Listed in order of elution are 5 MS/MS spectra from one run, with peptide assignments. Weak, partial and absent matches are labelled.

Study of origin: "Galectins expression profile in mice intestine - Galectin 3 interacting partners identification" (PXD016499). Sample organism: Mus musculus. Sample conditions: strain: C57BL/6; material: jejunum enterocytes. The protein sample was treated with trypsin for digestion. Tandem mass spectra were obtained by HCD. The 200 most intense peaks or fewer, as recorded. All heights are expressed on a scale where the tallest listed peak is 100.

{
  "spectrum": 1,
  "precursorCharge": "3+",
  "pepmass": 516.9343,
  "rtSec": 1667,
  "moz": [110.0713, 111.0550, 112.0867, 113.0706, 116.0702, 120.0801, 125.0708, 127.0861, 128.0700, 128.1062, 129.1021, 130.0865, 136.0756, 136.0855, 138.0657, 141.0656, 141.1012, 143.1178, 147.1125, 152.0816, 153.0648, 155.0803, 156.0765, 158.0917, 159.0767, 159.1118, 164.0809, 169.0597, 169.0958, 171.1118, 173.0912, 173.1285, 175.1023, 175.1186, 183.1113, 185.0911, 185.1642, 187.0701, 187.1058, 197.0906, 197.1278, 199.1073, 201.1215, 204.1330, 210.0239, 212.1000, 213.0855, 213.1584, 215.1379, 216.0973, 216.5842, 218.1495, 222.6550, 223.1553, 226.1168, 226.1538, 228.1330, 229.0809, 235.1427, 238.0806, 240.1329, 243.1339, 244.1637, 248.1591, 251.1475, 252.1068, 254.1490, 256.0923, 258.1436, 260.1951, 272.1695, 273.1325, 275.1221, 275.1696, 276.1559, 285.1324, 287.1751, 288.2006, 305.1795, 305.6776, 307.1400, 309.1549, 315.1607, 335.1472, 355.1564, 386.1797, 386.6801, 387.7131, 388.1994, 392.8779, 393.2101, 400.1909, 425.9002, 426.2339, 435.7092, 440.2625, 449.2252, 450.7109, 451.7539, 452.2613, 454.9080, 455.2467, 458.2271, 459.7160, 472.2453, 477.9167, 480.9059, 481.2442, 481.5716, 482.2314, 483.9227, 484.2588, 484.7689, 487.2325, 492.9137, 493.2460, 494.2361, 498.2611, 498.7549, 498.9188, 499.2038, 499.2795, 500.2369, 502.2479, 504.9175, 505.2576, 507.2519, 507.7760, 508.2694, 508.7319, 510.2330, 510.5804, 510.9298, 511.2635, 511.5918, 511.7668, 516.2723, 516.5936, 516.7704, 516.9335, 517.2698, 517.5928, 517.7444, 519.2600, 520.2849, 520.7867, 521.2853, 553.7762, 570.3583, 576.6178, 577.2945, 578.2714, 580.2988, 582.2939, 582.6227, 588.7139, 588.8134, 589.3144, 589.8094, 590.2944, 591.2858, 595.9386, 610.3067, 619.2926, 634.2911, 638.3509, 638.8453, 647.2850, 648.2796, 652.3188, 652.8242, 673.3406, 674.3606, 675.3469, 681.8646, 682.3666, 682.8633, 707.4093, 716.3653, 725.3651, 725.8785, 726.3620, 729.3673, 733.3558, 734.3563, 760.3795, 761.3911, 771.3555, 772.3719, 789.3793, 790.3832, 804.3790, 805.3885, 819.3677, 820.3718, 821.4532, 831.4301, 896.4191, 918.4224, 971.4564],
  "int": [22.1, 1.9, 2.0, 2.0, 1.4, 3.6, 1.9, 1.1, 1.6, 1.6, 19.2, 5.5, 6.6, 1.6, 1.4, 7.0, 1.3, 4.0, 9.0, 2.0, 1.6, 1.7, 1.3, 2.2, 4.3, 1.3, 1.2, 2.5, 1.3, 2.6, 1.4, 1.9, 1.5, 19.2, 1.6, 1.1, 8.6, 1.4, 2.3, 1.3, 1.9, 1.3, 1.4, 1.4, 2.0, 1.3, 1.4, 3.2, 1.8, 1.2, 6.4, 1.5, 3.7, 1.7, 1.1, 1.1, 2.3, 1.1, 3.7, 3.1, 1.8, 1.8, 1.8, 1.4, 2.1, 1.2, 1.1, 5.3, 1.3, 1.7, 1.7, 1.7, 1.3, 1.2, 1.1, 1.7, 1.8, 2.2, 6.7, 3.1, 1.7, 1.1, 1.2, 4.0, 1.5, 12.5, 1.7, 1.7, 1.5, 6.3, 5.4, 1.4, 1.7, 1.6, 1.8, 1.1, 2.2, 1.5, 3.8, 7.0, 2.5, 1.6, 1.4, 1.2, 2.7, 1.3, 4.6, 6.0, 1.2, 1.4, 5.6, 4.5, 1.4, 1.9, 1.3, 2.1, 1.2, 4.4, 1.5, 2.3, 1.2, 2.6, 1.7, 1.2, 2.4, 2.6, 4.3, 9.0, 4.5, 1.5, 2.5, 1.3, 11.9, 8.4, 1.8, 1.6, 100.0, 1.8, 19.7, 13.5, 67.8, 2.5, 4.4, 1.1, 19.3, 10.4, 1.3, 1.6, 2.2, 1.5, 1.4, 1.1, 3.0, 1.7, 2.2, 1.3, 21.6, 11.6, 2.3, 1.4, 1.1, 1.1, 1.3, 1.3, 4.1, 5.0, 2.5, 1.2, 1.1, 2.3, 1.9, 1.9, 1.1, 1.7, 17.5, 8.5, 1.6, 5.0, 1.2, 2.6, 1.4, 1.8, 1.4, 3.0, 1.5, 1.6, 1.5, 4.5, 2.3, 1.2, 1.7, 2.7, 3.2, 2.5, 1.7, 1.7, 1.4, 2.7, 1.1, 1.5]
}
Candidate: [Acetyl]-GSSVHHLSEELRR
Probability: 85%
Chemical formula: C64H105N23O22; Precursor mass error: +0.4 ppm; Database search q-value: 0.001
What each peak is: 175.1186 is y(1), 222.6550 is y(3) 2+, 287.1751 is y(4) 2+, 451.7539 is y(7) 2+, 520.2849 is y(8) 2+, 588.8134 is y(9) 2+, 638.3509 is y(10) 2+, 425.9002 is y(10) 3+, 681.8646 is y(11) 2+, 483.9227 is y(12) 3+, 187.0701 is b(2), 510.2330 is b(5), 647.2850 is b(6), 760.3795 is b(7), 158.0917 is y(1)-NH3, 580.2988 is y(9)-NH3 2+, 673.3406 is y(11)-NH3 2+, 716.3653 is y(12)-H2O 2+, 169.0597 is b(2)-H2O, 256.0923 is b(3)-H2O, 355.1564 is b(4)-H2O, 159.0767 is a(2), 482.2314 is a(5), 619.2926 is a(6), 510.9298 is p-H2O 3+, 516.9335 is p 3+, 110.0713 is imm(H), 112.0867 is imm(R-NH3), 223.1553 is y(3) 2+ M+1, 426.2339 is y(10) 3+ M+1, 484.2588 is y(12) 3+ M+1, 511.2635 is p-H2O 3+ M+1, 520.7867 is y(8) 2+ M+1, 521.2853 is y(8) 2+ M+2, 589.3144 is y(9) 2+ M+1, 682.3666 is y(11) 2+ M+1, 682.8633 is y(11) 2+ M+2

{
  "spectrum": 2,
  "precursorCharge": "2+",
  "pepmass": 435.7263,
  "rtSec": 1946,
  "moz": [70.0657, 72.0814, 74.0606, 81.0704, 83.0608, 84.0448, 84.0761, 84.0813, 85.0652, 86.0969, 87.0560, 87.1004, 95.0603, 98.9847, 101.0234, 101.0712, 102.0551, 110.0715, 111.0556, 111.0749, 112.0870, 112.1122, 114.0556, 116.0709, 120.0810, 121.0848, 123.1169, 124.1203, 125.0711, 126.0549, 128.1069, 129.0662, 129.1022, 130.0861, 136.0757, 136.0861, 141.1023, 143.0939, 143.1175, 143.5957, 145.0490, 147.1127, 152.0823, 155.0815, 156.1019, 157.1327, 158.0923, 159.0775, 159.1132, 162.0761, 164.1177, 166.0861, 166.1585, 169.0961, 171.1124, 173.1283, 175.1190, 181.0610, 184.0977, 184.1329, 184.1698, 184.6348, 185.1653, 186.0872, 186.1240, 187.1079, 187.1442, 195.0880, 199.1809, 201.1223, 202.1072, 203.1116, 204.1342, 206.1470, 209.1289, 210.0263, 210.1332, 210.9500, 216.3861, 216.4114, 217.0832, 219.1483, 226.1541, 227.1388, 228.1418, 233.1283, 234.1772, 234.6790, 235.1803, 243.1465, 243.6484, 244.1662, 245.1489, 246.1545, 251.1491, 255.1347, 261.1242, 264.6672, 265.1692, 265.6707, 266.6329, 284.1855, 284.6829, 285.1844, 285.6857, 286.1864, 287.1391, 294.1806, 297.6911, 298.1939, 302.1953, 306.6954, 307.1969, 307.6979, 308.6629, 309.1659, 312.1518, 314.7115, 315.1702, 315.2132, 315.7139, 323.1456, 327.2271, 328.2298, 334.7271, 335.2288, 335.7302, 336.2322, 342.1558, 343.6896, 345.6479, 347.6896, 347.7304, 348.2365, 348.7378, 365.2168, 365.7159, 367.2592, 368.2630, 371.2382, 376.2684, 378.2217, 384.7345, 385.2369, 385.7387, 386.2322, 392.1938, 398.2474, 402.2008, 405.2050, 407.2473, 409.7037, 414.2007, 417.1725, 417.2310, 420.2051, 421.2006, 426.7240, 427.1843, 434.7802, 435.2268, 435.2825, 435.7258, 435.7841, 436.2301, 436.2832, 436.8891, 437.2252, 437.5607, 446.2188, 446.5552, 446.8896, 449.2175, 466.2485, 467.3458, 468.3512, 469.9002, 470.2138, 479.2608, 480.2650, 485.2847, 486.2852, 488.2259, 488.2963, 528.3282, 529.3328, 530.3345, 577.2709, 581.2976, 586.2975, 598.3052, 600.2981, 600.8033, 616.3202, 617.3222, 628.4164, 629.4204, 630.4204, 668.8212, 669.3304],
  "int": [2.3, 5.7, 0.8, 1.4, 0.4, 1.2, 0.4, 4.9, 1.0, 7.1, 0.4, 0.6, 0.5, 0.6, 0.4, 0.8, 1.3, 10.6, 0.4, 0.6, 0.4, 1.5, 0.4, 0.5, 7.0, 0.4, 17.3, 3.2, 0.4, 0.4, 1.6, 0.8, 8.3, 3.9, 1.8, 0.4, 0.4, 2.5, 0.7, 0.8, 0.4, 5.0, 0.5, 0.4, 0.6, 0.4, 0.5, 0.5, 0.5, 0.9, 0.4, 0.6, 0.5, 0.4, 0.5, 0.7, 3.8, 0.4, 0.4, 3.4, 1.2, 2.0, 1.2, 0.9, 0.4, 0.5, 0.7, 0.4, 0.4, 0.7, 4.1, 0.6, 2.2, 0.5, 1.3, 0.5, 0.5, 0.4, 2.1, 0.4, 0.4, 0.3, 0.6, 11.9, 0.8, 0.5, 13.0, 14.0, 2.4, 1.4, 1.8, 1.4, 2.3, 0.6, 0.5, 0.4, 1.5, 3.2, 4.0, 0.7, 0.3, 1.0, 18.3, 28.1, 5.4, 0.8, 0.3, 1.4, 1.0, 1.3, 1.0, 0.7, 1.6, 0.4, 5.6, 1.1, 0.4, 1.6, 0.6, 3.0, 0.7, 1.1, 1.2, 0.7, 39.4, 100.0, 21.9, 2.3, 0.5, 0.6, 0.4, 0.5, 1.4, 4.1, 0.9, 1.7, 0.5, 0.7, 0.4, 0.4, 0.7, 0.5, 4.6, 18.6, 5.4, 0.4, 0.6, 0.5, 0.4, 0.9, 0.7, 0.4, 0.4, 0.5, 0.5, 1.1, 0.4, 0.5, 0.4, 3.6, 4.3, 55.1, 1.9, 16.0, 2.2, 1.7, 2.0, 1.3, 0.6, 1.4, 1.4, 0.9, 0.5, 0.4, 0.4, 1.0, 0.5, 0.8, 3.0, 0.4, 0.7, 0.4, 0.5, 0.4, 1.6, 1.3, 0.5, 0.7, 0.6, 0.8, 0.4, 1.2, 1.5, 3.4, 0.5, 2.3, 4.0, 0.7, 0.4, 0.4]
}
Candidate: [Delta:H(2)C(2)]-DIHGQFK
Probability: 35%
What each peak is: 147.1127 is y(1), 294.1806 is y(2), 479.2608 is y(4), 616.3202 is y(5), 308.6629 is y(5) 2+, 255.1347 is b(2), 392.1938 is b(3), 449.2175 is b(4), 577.2709 is b(5), 129.1022 is y(1)-H2O, 130.0861 is y(1)-NH3, 114.0556 is a(1), 227.1388 is a(2), 426.7240 is p-H2O 2+, 435.7258 is p 2+, 84.0448 is imm(Q-NH3), 84.0813 is imm(K-NH3), 86.0969 is imm(L/I), 101.0712 is imm(Q), 110.0715 is imm(H), 120.0810 is imm(F), 87.1004 is imm(L/I) M+1, 111.0749 is imm(H) M+1, 121.0848 is imm(F) M+1, 228.1418 is a(2) M+1, 309.1659 is y(5) 2+ M+1, 480.2650 is y(4) M+1, 617.3222 is y(5) M+1

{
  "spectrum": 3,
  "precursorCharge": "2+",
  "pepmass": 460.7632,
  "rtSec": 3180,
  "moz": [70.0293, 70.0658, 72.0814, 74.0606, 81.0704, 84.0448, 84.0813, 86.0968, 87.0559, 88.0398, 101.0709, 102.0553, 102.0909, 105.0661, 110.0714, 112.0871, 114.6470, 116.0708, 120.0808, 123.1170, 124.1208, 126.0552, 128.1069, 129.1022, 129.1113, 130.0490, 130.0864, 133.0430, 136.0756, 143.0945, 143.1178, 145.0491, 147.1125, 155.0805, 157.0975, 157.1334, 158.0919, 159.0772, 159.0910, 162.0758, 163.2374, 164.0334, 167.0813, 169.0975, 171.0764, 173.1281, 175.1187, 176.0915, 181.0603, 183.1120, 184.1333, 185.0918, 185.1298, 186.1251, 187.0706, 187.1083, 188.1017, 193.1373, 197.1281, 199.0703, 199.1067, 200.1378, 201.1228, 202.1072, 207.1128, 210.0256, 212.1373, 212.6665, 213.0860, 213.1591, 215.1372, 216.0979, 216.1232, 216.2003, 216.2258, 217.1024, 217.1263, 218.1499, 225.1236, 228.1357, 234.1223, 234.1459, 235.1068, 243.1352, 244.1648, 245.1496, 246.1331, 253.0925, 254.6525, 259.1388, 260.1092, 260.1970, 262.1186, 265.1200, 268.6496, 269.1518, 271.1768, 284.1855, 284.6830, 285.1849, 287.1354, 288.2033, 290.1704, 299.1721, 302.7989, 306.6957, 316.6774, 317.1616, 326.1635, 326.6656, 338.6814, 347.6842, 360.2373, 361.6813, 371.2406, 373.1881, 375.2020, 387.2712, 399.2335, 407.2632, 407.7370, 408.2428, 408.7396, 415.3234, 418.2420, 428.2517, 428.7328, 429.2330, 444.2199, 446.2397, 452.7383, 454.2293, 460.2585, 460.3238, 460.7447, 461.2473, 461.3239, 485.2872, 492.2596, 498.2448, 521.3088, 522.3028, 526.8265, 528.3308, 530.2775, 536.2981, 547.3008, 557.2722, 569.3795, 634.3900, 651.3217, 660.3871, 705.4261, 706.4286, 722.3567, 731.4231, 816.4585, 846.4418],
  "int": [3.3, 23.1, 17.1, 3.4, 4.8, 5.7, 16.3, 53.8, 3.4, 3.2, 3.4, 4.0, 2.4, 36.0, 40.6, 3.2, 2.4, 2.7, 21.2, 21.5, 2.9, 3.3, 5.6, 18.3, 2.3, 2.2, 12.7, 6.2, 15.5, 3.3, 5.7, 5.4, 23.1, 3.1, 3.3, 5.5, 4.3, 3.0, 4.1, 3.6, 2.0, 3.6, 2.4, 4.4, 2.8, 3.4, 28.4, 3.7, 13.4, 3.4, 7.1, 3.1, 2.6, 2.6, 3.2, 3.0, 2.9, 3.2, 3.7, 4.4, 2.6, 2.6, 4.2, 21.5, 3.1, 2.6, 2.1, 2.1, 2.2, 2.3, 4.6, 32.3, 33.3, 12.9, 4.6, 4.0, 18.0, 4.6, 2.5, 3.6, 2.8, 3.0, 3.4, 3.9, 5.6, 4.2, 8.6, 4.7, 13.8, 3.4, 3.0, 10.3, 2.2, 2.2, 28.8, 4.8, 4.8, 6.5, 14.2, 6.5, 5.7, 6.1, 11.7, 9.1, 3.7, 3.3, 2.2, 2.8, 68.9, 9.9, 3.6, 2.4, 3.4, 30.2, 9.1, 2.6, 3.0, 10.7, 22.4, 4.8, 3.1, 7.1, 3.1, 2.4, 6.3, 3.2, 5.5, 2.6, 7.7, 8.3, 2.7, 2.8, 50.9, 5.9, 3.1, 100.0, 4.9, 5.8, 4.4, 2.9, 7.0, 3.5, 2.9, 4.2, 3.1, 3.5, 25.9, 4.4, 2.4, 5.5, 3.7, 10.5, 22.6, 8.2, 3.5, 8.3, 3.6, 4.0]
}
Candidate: SQALNFIK
Probability: 99%
Chemical formula: C42H69N11O12; Precursor mass error: -0.9 ppm; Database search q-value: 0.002
What each peak is: 147.1125 is y(1), 260.1970 is y(2), 407.2632 is y(3), 521.3088 is y(4), 634.3900 is y(5), 705.4261 is y(6), 216.0979 is b(2), 287.1354 is b(3), 129.1022 is y(1)-H2O, 130.0864 is y(1)-NH3, 816.4585 is y(7)-NH3, 408.7396 is y(7)-NH3 2+, 199.0703 is b(2)-NH3, 188.1017 is a(2), 259.1388 is a(3), 299.1721 is internal ALN, 375.2020 is internal LNF, 446.2397 is internal ALNF, 84.0448 is imm(Q-NH3), 84.0813 is imm(K-NH3), 86.0968 is imm(L/I), 87.0559 is imm(N), 101.0709 is imm(Q), 120.0808 is imm(F), 706.4286 is y(6) M+1

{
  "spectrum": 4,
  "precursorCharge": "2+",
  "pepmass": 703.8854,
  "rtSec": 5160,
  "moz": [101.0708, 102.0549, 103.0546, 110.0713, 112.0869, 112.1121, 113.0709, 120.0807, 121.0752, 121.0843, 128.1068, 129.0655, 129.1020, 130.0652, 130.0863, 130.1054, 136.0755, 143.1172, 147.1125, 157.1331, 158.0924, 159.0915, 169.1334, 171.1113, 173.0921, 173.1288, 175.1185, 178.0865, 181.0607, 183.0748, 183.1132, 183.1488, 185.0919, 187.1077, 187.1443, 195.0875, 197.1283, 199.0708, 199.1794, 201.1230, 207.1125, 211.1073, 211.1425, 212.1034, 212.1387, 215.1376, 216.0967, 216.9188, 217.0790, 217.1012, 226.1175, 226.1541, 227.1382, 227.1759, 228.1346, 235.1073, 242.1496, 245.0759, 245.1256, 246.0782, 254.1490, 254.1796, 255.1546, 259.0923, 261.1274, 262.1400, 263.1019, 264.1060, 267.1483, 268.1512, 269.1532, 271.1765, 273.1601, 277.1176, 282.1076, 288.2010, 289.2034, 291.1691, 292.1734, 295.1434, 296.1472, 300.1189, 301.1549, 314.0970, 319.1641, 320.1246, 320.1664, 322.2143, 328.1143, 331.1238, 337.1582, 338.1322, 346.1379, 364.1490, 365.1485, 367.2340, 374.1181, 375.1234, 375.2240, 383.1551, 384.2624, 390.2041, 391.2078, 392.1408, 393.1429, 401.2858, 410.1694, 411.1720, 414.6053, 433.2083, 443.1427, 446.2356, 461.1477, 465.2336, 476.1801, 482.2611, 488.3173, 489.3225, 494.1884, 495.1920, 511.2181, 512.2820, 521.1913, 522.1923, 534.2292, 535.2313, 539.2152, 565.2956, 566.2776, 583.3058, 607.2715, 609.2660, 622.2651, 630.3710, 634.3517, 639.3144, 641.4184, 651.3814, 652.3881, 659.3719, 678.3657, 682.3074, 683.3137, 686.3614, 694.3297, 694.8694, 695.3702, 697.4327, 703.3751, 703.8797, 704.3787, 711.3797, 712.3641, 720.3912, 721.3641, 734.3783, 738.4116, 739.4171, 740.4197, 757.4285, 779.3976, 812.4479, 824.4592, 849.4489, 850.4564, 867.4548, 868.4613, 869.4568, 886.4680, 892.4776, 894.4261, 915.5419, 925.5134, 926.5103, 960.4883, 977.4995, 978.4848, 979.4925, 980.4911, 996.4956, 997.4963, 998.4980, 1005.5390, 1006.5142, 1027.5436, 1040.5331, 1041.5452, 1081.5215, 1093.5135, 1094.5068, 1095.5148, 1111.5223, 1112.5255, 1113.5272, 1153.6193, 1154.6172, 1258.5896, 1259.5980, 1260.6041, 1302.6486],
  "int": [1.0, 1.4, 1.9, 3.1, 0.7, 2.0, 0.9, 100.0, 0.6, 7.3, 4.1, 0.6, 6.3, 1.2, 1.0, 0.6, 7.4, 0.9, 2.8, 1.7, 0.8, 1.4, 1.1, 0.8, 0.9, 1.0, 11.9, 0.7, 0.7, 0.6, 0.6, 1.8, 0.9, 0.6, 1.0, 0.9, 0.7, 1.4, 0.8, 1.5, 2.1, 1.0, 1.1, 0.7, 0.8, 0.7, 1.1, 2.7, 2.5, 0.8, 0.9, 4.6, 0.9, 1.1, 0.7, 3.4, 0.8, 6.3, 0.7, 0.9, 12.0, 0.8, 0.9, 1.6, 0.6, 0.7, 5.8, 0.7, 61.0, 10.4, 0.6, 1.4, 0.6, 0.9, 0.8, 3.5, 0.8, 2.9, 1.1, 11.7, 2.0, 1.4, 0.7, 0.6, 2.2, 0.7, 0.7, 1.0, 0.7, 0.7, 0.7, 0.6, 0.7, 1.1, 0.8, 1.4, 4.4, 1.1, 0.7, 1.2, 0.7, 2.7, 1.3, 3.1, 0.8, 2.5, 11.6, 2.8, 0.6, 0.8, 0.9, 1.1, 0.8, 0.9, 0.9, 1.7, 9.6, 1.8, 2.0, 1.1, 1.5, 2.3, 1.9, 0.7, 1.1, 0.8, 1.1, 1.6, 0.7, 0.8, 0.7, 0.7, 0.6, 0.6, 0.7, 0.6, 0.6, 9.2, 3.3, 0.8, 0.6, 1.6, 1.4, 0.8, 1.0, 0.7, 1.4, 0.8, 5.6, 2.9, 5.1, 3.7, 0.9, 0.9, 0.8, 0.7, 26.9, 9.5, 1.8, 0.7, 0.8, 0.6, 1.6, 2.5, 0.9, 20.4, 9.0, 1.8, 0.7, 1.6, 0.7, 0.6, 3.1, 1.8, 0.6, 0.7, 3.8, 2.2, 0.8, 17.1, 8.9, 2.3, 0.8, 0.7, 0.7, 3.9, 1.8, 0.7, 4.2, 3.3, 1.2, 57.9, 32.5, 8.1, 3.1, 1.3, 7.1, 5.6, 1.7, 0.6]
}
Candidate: [Delta:H(2)C(2)]-LNLDTLAQHLDK
Probability: 40%
What each peak is: 147.1125 is y(1), 262.1400 is y(2), 375.2240 is y(3), 512.2820 is y(4), 711.3797 is y(6), 824.4592 is y(7), 925.5134 is y(8), 1040.5331 is y(9), 1153.6193 is y(10), 254.1490 is b(2), 367.2340 is b(3), 482.2611 is b(4), 583.3058 is b(5), 129.1020 is y(1)-H2O, 130.0863 is y(1)-NH3, 465.2336 is b(4)-NH3, 565.2956 is b(5)-H2O, 566.2776 is b(5)-NH3, 112.1121 is a(1), 226.1541 is a(2), 694.8694 is p-H2O 2+, 695.3702 is p-NH3 2+, 703.8797 is p 2+, 101.0708 is imm(Q), 110.0713 is imm(H), 130.1054 is y(1)-H2O M+1, 255.1546 is b(2) M+1, 926.5103 is y(8) M+1, 1041.5452 is y(9) M+1, 1154.6172 is y(10) M+1

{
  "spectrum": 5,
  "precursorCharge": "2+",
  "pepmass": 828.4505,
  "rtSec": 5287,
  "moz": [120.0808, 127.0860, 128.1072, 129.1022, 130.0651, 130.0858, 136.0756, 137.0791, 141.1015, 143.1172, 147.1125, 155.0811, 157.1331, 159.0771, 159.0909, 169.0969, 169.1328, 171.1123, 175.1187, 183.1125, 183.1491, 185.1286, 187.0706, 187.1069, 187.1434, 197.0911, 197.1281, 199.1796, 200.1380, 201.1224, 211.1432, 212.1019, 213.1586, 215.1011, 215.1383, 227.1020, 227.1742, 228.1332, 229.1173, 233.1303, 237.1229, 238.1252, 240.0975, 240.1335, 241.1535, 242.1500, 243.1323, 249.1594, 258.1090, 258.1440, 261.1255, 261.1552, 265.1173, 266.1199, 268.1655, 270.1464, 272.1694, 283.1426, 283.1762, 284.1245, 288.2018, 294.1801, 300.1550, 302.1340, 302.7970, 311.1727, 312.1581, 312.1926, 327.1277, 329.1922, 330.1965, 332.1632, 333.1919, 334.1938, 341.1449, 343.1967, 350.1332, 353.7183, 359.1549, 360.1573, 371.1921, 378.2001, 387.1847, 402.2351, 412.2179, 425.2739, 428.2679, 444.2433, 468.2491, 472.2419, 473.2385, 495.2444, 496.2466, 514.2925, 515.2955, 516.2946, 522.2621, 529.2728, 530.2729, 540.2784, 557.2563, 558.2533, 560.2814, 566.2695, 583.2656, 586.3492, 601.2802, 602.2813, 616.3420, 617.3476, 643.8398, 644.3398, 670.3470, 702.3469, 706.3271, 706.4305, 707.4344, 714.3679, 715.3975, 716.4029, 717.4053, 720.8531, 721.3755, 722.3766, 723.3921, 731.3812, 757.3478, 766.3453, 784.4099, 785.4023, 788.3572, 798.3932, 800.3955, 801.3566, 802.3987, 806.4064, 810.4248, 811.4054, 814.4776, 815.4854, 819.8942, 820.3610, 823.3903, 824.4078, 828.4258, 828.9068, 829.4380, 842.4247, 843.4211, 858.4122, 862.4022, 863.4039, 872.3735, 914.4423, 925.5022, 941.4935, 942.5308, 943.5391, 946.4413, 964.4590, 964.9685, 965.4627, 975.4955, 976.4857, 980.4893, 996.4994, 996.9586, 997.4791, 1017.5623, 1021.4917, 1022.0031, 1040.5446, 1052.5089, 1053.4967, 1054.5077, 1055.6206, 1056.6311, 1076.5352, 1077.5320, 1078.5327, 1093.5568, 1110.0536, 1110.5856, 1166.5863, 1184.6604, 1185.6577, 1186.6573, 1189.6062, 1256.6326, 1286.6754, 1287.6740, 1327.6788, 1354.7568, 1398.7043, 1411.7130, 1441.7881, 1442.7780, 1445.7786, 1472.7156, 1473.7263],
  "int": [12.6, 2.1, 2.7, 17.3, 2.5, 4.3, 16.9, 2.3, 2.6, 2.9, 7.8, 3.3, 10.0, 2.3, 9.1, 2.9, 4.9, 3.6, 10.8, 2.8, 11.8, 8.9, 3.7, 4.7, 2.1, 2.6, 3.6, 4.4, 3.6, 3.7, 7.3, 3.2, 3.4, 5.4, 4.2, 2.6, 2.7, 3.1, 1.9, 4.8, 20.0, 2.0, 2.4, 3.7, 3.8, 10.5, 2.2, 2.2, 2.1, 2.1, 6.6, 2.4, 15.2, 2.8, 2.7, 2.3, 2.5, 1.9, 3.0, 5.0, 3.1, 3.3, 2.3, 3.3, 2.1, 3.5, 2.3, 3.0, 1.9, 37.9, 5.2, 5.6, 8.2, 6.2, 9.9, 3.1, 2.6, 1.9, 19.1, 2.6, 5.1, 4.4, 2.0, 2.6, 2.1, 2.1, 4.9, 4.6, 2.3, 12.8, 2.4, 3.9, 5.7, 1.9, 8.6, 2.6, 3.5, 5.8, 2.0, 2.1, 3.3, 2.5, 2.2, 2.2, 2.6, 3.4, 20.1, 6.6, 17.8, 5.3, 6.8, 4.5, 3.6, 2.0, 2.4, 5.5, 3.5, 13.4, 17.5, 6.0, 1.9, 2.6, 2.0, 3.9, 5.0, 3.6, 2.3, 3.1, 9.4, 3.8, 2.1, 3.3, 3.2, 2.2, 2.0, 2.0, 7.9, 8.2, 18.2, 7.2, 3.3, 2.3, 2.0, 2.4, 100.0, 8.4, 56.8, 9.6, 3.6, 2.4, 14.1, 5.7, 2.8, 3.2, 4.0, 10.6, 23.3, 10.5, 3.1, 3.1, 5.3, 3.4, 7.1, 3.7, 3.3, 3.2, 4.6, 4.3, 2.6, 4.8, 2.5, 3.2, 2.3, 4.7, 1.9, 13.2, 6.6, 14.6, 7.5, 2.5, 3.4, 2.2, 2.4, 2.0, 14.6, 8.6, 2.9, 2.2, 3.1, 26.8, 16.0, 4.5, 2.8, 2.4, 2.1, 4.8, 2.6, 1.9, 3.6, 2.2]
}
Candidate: [Delta:H(2)C(2)]-TSSGLELQVVTSVPGR
Probability: 85%
Precursor mass error: -1.5 ppm; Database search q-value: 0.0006
What each peak is: 175.1187 is y(1), 329.1922 is y(3), 428.2679 is y(4), 515.2955 is y(5), 616.3420 is y(6), 715.3975 is y(7), 814.4776 is y(8), 942.5308 is y(9), 1055.6206 is y(10), 1184.6604 is y(11), 1354.7568 is y(13), 1441.7881 is y(14), 215.1011 is b(2), 302.1340 is b(3), 359.1549 is b(4), 472.2419 is b(5), 601.2802 is b(6), 714.3679 is b(7), 842.4247 is b(8), 941.4935 is b(9), 1040.5446 is b(10), 925.5022 is y(9)-NH3, 197.0911 is b(2)-H2O, 284.1245 is b(3)-H2O, 341.1449 is b(4)-H2O, 583.2656 is b(6)-H2O, 824.4078 is b(8)-H2O, 187.1069 is a(2), 444.2433 is a(5), 240.1335 is internal SGL-H2O, 258.1440 is internal SGL, 300.1550 is internal GLE, 371.1921 is internal ELQ, 387.1847 is internal SGLE, 330.1965 is y(3) M+1, 360.1573 is b(4) M+1, 516.2946 is y(5) M+1, 602.2813 is b(6) M+1, 617.3476 is y(6) M+1, 716.4029 is y(7) M+1, 717.4053 is y(7) M+2, 815.4854 is y(8) M+1, 843.4211 is b(8) M+1, 943.5391 is y(9) M+1, 1056.6311 is y(10) M+1, 1185.6577 is y(11) M+1, 1186.6573 is y(11) M+2